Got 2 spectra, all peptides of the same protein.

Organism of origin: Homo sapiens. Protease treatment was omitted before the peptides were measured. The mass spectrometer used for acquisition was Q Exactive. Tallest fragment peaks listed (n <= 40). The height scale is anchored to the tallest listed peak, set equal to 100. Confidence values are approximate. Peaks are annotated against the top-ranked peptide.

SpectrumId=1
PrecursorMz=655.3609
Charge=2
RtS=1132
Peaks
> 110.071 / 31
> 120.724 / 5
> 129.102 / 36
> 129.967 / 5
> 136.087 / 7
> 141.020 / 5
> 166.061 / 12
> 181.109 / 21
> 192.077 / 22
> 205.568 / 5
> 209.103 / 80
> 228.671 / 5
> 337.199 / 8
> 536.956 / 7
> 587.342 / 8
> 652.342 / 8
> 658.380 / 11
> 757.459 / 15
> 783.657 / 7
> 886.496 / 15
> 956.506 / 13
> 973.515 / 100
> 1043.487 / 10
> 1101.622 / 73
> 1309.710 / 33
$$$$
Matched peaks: y4 (587.342); y5 (658.380); y7 (886.496); y8 (973.515); y9 (1101.622); b2 (209.103); b3 (337.199); b6 (652.342); y1-H2O (129.102); a2 (181.109); precursor (1309.710); immonium H (110.071)
Potential peptides:
1) AHKSEVAHRFK 0.99

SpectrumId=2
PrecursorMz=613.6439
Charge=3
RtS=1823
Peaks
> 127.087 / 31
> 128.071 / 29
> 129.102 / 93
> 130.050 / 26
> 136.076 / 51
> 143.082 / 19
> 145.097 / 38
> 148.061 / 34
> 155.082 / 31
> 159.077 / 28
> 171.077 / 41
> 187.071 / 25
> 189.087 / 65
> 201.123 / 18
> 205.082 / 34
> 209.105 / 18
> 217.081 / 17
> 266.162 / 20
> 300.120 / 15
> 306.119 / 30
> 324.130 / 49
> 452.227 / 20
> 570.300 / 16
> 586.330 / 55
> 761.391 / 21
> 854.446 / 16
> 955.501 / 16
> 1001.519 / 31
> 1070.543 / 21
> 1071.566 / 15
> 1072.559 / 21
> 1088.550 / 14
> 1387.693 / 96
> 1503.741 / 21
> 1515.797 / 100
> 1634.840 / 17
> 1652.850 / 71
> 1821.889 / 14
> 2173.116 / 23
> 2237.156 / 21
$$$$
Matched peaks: y1 (148.061); y2 (205.082); y8 (1001.519); y9 (1072.559); y12 (1387.693); y13 (1515.797); y14 (1652.850); b2 (187.071); b3 (324.130); b4 (452.227); b13²⁺ (761.391); b14 (1634.840); y1-H2O (130.050); b3-H2O (306.119); b13-H2O (1503.741); a2 (159.077); SE-CO internal (189.087); AH internal (209.105); SE internal (217.081); HK internal (266.162)
Potential peptides:
1) DAHKSEVAHRFKDLGE 0.99

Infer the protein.
Albumin (ALB, P02768).

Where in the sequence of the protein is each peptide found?
DAHKSEVAHRFKDLGE (25-40), AHKSEVAHRFK (26-36).

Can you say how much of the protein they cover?
Of the 609 residues in the protein, the peptides cover 16, or 3%.